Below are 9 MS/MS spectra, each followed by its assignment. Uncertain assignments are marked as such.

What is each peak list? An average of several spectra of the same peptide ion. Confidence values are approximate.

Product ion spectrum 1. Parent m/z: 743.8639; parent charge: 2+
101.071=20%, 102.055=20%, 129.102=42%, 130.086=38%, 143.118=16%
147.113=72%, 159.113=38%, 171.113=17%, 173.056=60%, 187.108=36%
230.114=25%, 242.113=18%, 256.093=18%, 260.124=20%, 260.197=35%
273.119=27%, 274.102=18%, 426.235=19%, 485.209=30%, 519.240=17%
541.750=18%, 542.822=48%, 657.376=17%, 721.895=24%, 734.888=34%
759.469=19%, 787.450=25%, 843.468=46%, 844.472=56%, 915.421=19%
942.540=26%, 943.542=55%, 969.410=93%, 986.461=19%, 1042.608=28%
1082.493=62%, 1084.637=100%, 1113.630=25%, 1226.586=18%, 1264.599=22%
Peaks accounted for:
- 171.11: b2 +AV
- 969.41: b9
- 485.21: b9++
- 1082.49: b10 +I
- 541.75: b10++
- 187.11: y2-H2O
- 1264.60: b12-H2O
- 143.12: a2
Candidate peptides:
1. AVVM(ox)DHDANIISVS (prob. 60%)

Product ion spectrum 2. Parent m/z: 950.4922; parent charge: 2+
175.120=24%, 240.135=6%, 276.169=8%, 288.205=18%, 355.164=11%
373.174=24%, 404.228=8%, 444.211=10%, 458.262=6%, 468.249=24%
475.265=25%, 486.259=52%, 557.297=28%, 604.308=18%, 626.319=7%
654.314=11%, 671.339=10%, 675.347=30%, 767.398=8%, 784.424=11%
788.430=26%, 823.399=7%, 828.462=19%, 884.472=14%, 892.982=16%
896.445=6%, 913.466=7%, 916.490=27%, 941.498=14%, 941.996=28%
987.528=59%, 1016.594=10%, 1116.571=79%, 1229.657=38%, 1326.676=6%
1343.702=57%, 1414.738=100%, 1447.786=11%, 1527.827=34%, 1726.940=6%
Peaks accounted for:
- 175.12: y1 +R
- 276.17: y2 +T
- 404.23: y3 +Q
- 475.27: y4 +A
- 604.31: y5 +E
- 675.35: y6 +A
- 788.43: y7 +L
- 916.49: y8 +Q
- 987.53: y9 +A
- 1116.57: y10 +E
- 1229.66: y11 +L
- 1343.70: y12 +N
- 1414.74: y13 +A
- 1527.83: y14 +I
- 828.46: y15++ +K
- 892.98: y16++ +E
- 373.17: b3 +DEK
- 486.26: b4 +I
- 557.30: b5 +A
- 671.34: b6 +N
- 784.42: b7 +L
- 913.47: b8 +E
- 1326.68: y12-NH3
- 884.47: y16-NH3++
- 355.16: b3-H2O
- 468.25: b4-H2O
- 654.31: b6-NH3
- 767.40: b7-NH3
- 896.45: b8-NH3
- 458.26: a4
- 941.50: p-H2O++
- 942.00: p-H2O++ iso1
Candidate peptides:
1. DEKIANLEAQLAEAQTR (prob. 99%)

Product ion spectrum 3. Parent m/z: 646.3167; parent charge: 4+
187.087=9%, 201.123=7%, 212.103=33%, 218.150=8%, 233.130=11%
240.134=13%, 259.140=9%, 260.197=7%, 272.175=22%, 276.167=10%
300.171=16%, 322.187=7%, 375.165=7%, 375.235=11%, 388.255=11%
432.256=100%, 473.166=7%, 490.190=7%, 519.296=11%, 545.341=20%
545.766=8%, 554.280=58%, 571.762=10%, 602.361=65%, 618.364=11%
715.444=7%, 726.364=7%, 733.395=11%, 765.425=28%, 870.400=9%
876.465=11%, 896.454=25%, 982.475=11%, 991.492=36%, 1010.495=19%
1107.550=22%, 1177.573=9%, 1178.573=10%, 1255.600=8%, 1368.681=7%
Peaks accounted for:
- 276.17: y2 +TR
- 375.24: y3 +V
- 432.26: y4 +G
- 545.34: y5 +I
- 602.36: y6 +G
- 765.43: y7 +Y
- 982.48: y9 +GC(cam)
- 571.76: b11++
- 1255.60: b12 +I
- 1368.68: b13 +L
- 259.14: y2-NH3
- 240.13: b3-H2O
- 726.36: b14-H2O++
- 201.12: internal VT
Candidate peptides:
1. ASVQGEDGRNQILTMGC(cam)YGIGVTR (prob. 90%)

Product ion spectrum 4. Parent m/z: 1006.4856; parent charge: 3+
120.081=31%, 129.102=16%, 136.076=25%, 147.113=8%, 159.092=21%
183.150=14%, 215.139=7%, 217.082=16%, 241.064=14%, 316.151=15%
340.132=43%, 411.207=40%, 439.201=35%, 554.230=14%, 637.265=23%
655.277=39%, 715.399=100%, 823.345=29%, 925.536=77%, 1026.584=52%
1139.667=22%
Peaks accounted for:
- 147.11: y1 +K
- 715.40: y7
- 925.54: y9 +PL
- 1026.58: y10 +T
- 1139.67: y11 +I
- 241.06: b2 +C(pyrocam)P
- 340.13: b3 +V
- 439.20: b4 +V
- 554.23: b5 +D
- 655.28: b6 +T
- 129.10: y1-H2O
- 637.27: b6-H2O
- 823.35: b7-H2O
- 411.21: a4
- 215.14: internal IT
- 217.08: internal DT
- 316.15: internal VDT
- 120.08: immonium F
- 159.09: immonium W
Candidate peptides:
1. C(pyrocam)PVVDTWWQTETGGFMITPLPGATELK (prob. 90%)

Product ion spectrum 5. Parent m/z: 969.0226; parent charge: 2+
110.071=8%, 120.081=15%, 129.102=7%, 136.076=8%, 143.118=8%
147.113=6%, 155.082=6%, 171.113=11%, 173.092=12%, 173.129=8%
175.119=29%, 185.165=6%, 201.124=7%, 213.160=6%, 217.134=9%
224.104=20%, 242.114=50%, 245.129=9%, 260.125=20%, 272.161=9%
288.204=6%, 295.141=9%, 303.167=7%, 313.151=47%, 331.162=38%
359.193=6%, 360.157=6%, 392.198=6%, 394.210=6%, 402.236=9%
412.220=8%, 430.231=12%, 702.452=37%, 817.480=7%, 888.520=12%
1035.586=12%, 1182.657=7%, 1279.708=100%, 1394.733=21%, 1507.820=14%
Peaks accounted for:
- 175.12: y1 +R
- 288.20: y2 +I
- 702.45: y6
- 817.48: y7 +D
- 888.52: y8 +A
- 1035.59: y9 +F
- 1182.66: y10 +F
- 1279.71: y11 +P
- 1394.73: y12 +D
- 1507.82: y13 +I
- 260.13: b3 +AST
- 331.16: b4 +A
- 430.23: b5 +V
- 242.11: b3-H2O
- 313.15: b4-H2O
- 412.22: b5-H2O
- 303.17: a4
- 402.24: a5
- 143.12: internal AV-CO
- 155.08: internal TA-H2O
- 171.11: internal AV
- 173.09: internal TA
- 185.17: internal VI-CO
- 213.16: internal VI
- 217.13: internal PF-CO
- 245.13: internal PF
- 272.16: internal TAV
- 295.14: internal FF
- 359.19: internal STAV
- 360.16: internal DPF
- 392.20: internal PFF
- 120.08: immonium F
Candidate peptides:
1. ASTAVIDPFFADSTLIIR (prob. 99%)

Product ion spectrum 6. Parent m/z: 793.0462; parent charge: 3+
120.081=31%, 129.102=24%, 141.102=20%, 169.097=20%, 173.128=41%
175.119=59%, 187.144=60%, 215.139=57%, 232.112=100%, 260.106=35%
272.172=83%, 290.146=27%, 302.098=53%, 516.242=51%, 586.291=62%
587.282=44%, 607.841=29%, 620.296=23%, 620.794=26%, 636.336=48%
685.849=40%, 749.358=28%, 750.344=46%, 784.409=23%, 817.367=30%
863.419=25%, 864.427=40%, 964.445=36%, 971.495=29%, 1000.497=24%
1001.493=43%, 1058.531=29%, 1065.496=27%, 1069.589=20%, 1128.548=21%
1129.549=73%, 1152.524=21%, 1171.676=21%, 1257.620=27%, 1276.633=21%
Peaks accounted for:
- 636.34: y5
- 971.50: y8 +PTH
- 1058.53: y9 +S
- 1129.55: y10 +A
- 1276.63: y11 +F
- 260.11: b2 +C(cam)V
- 129.10: y1-H2O
- 232.11: a2
- 120.08: immonium F
Candidate peptides:
1. C(cam)VEQNNAATLFASPTHPYTQK (prob. 90%)

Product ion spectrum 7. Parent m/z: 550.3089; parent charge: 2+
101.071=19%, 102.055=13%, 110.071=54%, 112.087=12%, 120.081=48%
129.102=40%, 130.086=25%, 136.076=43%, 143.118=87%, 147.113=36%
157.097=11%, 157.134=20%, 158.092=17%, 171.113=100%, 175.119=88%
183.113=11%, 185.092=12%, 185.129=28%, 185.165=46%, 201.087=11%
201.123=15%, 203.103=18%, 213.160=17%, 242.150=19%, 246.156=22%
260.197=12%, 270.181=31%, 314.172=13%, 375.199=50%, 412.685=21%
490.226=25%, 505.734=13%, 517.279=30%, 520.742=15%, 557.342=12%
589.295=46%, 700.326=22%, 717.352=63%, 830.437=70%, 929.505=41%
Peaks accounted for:
- 175.12: y1 +R
- 375.20: y3 +AE
- 490.23: y4 +D
- 589.30: y5 +V
- 717.35: y6 +Q
- 830.44: y7 +L
- 929.51: y8 +V
- 171.11: b2 +AV
- 270.18: b3 +V
- 158.09: y1-NH3
- 700.33: y6-NH3
- 143.12: a2
- 185.17: internal VL-CO
- 201.09: internal AE
- 213.16: internal VL
- 242.15: internal LQ
- 101.07: immonium Q
- 102.06: immonium E
- 112.09: immonium R-NH3
Candidate peptides:
1. AVVLQVDAER (prob. 99%)

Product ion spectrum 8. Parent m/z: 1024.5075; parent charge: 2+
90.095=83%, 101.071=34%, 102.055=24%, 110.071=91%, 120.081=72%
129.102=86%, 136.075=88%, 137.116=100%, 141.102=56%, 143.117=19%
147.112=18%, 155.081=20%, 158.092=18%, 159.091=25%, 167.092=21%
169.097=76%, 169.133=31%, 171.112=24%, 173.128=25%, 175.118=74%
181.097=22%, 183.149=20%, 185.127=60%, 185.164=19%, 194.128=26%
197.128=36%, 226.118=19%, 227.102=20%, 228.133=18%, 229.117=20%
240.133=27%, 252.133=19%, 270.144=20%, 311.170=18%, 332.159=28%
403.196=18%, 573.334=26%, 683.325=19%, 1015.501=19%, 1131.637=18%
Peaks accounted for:
- 175.12: y1 +R
- 1131.64: y10
- 158.09: y1-NH3
- 1015.50: p-H2O++
- 102.06: immonium E
Candidate peptides:
1. C(pyrocam)SGTGTVRDNESLSLSILR (prob. 60%)

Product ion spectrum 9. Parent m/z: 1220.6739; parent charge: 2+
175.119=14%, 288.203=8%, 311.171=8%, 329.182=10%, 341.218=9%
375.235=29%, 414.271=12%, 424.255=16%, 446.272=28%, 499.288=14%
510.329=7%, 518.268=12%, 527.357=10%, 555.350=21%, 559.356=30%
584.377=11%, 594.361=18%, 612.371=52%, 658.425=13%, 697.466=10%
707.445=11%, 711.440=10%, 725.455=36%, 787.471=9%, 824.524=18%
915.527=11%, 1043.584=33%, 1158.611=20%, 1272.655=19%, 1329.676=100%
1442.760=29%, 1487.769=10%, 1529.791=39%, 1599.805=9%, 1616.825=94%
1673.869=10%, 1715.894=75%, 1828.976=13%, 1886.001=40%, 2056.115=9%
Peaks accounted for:
- 175.12: y1 +R
- 288.20: y2 +L
- 375.24: y3 +S
- 446.27: y4 +A
- 559.36: y5 +L
- 658.43: y6 +V
- 787.47: y7 +E
- 915.53: y8 +Q
- 1043.58: y9 +Q
- 1158.61: y10 +N(deam)
- 1272.66: y11 +N
- 1329.68: y12 +G
- 1442.76: y13 +I
- 1529.79: y14 +S
- 1616.83: y15 +S
- 1715.89: y16 +V
- 1828.98: y17 +I
- 1886.00: y18 +G
- 2056.12: y20 +GL
- 555.35: b6
- 612.37: b7 +G
- 725.46: b8 +I
- 824.52: b9 +V
- 1599.81: y15-NH3
- 424.26: b5-H2O
- 594.36: b7-H2O
- 707.45: b8-H2O
- 527.36: a6
- 584.38: a7
- 697.47: a8
- 329.18: internal TGLG
- 341.22: internal GLGI
Candidate peptides:
1. AVITGLGIVSSIGNN(deam)QQEVLASLR (prob. 98%)

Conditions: Origin (species): Escherichia coli. Fragmentation | HCD.